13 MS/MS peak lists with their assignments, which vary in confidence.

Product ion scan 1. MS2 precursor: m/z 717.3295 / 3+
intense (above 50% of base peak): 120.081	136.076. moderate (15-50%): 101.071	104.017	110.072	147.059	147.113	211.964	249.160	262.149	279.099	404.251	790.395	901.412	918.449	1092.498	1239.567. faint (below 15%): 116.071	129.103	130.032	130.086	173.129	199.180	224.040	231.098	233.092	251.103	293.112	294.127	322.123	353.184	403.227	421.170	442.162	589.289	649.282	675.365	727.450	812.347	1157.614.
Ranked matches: {"YDYEQLVFC[+71.0371]QDE[+14.0157]QSGLK": 0.40}
Fragment annotation: imm(Q) = 101.071; imm(F) = 120.081; y1-18 = 129.103; y1-17 = 130.086; imm(Y) = 136.076; y1 = 147.113; a2 = 251.103; b2 = 279.099; internal YE = 293.112; internal FC[+71.0371]-28 = 294.127; internal FC[+71.0371] = 322.123; y4 = 404.251; internal YEQ = 421.170; b3 = 442.162; y6 = 675.365; y7 = 790.395; b6 = 812.347; y8 = 918.449; y9 = 1092.498; y10 = 1239.567

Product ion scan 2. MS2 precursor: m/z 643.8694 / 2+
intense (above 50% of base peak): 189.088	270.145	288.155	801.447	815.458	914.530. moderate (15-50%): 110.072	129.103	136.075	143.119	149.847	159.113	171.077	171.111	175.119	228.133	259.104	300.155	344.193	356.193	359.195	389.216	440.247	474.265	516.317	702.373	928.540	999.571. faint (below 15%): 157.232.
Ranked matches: unidentified

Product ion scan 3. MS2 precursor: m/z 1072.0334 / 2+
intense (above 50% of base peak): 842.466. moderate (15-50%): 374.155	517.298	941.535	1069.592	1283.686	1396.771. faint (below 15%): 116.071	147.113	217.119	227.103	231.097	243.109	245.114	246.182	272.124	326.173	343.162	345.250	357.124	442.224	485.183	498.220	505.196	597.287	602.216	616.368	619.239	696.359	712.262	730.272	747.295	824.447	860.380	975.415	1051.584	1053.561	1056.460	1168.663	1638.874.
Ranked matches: {"TE[Methyl]EMNQIDVQVPEVGDVVK": 0.80, "TEE[Methyl]MNQIDVQVPEVGDVVK": 0.05}
Fragment annotation for the first candidate: y1 = 147.113; a2 = 217.119; b2-18 = 227.103; internal NQ = 243.109; b2 = 245.114; y2 = 246.182; internal VGD = 272.124; internal VPE = 326.173; internal DVQ = 343.162; y3 = 345.250; b3 = 374.155; internal PEVGD = 498.220; b4 = 505.196; y5 = 517.298; internal PEVGDV = 597.287; b5-17 = 602.216; y6 = 616.368; b5 = 619.239; b6-17 = 730.272; b6 = 747.295; y8-18 = 824.447; y8 = 842.466; b7 = 860.380; y9 = 941.535; b8 = 975.415; y10-18 = 1051.584; b9-18 = 1056.460; y10 = 1069.592; y11 = 1168.663; y12 = 1283.686; y13 = 1396.771; y15 = 1638.874

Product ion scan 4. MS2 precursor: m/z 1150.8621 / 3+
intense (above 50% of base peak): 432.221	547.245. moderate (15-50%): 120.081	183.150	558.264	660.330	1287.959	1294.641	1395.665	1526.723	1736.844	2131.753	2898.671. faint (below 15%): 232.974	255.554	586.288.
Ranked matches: {"ETGEVKDQDVFM[Oxidation]GDFPIMTDTGTFIIN[Deamidated]GAER": 0.60}
Fragment annotation: imm(F) = 120.081; y4 = 432.221; y5 = 547.245; y6 = 660.330; y12 = 1294.641; y13 = 1395.665; y14 = 1526.723; y16 = 1736.844

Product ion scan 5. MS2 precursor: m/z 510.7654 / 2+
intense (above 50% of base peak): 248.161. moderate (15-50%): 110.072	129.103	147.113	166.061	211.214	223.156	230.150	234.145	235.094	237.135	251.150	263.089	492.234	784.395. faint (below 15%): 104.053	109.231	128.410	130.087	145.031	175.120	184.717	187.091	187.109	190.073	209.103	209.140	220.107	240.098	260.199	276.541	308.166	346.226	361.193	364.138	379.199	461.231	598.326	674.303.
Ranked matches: {"VHAN[Deamidated]NHISK": 0.95}
Monoisotopic mass: 1019.5148 Da | Residues the ladder does not order: A3-N4, N5-H6
Fragment annotation: imm(H) = 110.072; y1-18 = 129.103; y1-17 = 130.087; y1 = 147.113; a2 = 209.140; y2 = 234.145; b2 = 237.135; y8(2+) = 461.231; y5 = 598.326; b6 = 674.303; y7 = 784.395

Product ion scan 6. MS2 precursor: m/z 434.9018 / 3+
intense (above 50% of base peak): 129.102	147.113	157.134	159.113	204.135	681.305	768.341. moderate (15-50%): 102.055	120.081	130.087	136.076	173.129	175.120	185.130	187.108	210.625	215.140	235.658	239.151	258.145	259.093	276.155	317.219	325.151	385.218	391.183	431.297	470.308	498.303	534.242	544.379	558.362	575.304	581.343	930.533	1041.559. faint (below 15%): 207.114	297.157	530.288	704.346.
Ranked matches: no peptide assigned

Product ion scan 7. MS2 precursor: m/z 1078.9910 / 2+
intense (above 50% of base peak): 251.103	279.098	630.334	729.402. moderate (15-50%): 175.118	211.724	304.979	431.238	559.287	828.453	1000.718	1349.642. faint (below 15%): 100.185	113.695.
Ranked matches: {"DYLTADEEDNYVVAQANAR": 0.90}
Monoisotopic mass: 2155.9658 Da | Specificity: one end was not made by the enzyme | Residues the ladder does not order: D1-Y2, L3-E7, E8-Y11, A16-A18
Fragment annotation: y1 = 175.118; a2 = 251.103; b2 = 279.098; y4 = 431.238; y5 = 559.287; y6 = 630.334; y7 = 729.402; y8 = 828.453; y12 = 1349.642

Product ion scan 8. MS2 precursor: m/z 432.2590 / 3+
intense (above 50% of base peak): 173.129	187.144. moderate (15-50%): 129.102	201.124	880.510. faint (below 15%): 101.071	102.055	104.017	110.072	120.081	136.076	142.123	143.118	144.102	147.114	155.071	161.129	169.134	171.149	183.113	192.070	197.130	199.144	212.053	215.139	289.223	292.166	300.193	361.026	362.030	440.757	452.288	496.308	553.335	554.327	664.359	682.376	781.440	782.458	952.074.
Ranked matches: {"TITVVVETYKK[Methyl]": 0.70, "TITVVVETYK[Methyl]K": 0.20}
Fragment annotation for the first candidate: imm(E) = 102.055; imm(Y) = 136.076; y1-18 = 143.118; y1-17 = 144.102; y1 = 161.129; internal VV-28 = 171.149; internal TV-28 = 173.129; internal TV-18 = 183.113; a2 = 187.144; b2-18 = 197.130; internal VV = 199.144; internal TV = 201.124; b2 = 215.139; y2 = 289.223; internal YK = 292.166; internal TVV = 300.193; y7(2+) = 440.757; y3 = 452.288; b5-18 = 496.308; y4 = 553.335; y5-18 = 664.359; y5 = 682.376; y6 = 781.440; y7 = 880.510

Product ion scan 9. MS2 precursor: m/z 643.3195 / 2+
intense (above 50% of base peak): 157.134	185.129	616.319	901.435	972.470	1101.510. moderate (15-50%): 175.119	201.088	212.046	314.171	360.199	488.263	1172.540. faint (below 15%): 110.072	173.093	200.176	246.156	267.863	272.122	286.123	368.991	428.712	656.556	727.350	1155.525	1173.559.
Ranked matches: not identified

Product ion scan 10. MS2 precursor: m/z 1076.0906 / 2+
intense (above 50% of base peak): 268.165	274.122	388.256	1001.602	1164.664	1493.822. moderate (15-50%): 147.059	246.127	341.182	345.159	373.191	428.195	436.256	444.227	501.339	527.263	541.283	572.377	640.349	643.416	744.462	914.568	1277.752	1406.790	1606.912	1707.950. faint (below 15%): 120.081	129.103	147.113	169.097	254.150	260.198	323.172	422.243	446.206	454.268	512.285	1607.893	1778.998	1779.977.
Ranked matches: no reliable match

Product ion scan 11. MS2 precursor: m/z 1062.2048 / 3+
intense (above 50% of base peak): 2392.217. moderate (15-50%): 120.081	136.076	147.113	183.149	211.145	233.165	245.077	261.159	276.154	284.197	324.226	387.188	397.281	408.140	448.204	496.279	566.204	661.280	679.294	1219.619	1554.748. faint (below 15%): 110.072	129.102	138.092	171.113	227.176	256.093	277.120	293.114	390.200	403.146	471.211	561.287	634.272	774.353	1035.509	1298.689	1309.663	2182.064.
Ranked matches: {"GTDEYIIPIIGDGALTGGMALEALNHIGDEK as its M+1 isotope": 0.90}
Monoisotopic mass: 3182.5805 Da | Residues the ladder does not order: G1-E4, P8-I9, I10-T16, G17-M19, A20-H26, G28-D29
Fragment annotation: imm(H) = 110.072; y1-18 = 129.102; imm(Y) = 136.076; y1 = 147.113; internal IG = 171.113; internal IP-28 = 183.149; internal IP = 211.145; internal II = 227.176; internal DE = 245.077; b3-18 = 256.093; y2 = 276.154; internal IIG = 284.197; internal EY = 293.114; internal IIP = 324.226; b4 = 403.146; internal DEY = 408.140; y4 = 448.204; internal PIIGD = 496.279; y5 = 561.287; b5 = 566.204; b6-18 = 661.280; b6 = 679.294; y12 = 1309.663; y15 = 1554.748; y22 = 2182.064; y24 = 2392.217

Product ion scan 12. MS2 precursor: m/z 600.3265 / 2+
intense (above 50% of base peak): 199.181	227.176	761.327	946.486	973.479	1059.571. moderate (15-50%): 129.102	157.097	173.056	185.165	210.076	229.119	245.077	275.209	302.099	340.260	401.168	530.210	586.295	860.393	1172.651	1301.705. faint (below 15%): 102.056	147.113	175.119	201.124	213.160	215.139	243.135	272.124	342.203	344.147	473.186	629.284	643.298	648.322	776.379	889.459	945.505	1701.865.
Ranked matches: {"IILVC[+71.0371]PQ[+0.9840]GER": 0.65}
Fragment annotation: imm(E) = 102.056; y1 = 175.119; a2 = 199.181; b2 = 227.176; b3 = 340.260; y6 = 761.327; y7 = 860.393; y8 = 973.479

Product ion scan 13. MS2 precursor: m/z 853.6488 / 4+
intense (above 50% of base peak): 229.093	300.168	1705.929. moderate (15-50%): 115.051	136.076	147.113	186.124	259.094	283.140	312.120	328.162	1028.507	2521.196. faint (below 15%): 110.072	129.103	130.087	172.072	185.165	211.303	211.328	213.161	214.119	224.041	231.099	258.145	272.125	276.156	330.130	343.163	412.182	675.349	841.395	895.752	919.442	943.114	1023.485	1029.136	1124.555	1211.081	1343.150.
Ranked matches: {"GGNVEEAAYTGDGEHVN[Ammonia-loss]SDFLNGLHKQEAIEK": 0.15, "GGNVEEAAYTGDGEHVNSDFLN[Ammonia-loss]GLHKQEAIEK": 0.15}
Fragment annotation for the first candidate: imm(H) = 110.072; b2 = 115.051; y1-18 = 129.103; y1-17 = 130.087; imm(Y) = 136.076; y1 = 147.113; b3 = 229.093; y2-18 = 258.145; internal EAA = 272.125; y2 = 276.156; a4 = 300.168; internal EEA-18 = 312.120; b4 = 328.162; internal EEA = 330.130; internal NVE = 343.163; y20(2+) = 1124.555; y23 = 2521.196

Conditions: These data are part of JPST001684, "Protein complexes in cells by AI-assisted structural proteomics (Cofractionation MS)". Sampled organism(s): Bacillus subtilis subsp. subtilis str. 168. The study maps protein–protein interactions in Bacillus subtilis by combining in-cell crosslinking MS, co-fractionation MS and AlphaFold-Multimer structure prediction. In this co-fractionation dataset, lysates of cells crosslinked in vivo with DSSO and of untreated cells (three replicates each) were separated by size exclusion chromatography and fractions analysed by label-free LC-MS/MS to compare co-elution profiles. Enzyme: trypsin. Acquisition was done on Q Exactive.